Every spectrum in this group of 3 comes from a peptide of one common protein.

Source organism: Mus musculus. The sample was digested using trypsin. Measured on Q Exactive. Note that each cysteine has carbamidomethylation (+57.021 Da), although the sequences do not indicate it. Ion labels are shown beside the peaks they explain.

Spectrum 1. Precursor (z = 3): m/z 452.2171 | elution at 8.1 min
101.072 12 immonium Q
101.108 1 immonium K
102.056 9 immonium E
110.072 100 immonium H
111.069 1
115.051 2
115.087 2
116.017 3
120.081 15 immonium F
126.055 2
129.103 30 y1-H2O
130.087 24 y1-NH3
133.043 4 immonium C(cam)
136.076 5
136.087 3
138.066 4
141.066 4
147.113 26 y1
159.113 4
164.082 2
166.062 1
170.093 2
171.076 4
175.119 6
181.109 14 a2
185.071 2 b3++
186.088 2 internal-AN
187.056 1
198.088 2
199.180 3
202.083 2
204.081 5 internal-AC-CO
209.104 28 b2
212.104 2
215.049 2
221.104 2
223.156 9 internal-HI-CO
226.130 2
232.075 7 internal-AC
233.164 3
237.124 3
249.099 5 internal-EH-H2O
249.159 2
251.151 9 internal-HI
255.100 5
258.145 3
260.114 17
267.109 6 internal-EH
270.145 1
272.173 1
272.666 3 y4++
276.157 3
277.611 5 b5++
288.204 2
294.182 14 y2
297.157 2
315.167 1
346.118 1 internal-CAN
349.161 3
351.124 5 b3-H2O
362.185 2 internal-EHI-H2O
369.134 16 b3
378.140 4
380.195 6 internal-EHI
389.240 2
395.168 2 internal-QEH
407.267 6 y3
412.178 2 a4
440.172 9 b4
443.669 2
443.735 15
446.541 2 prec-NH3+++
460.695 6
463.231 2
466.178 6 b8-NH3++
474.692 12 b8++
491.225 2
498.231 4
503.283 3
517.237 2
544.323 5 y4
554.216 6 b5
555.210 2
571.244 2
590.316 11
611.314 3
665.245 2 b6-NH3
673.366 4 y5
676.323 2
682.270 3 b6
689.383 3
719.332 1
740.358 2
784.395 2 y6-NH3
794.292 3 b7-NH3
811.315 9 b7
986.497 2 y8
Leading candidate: HACANQEHIFK (99%)

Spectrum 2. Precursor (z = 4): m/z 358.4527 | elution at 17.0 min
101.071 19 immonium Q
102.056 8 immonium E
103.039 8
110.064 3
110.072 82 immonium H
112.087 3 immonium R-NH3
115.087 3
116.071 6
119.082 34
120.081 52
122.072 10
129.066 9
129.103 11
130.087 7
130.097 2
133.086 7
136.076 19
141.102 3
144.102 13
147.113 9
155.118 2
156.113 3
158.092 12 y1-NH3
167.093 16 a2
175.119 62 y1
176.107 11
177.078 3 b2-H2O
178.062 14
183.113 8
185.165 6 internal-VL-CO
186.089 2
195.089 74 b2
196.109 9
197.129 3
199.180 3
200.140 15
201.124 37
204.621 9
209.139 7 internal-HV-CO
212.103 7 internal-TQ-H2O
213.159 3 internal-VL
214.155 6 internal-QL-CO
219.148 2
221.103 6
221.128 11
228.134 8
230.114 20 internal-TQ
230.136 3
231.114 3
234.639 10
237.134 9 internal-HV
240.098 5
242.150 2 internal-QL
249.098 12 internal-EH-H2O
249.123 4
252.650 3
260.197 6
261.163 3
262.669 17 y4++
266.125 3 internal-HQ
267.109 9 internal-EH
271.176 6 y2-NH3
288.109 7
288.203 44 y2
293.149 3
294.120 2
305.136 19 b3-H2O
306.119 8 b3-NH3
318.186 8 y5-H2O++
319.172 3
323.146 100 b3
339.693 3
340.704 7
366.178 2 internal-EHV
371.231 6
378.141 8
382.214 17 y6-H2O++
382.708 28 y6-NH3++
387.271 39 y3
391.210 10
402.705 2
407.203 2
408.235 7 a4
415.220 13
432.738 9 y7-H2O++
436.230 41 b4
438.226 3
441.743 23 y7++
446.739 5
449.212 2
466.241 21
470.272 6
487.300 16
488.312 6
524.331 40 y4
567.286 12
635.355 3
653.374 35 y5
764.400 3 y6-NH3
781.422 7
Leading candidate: GHQLLTQEHVLR (99%)

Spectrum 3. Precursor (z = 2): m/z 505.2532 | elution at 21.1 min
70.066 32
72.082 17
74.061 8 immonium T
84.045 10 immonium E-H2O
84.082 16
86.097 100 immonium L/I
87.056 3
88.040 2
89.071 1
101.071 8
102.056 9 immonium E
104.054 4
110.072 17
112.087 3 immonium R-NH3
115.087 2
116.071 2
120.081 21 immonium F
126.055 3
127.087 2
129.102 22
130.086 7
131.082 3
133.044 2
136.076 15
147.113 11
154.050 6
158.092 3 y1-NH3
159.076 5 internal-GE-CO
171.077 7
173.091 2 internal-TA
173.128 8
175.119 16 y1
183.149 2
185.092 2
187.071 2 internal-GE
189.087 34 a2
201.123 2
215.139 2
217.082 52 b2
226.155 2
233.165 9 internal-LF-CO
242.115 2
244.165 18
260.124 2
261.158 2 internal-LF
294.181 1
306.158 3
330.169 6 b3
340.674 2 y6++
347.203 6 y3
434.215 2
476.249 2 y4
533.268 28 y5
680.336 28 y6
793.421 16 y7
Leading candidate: SELFGETAR (99%)

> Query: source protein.
Agrin (Agrn, A2ASQ1).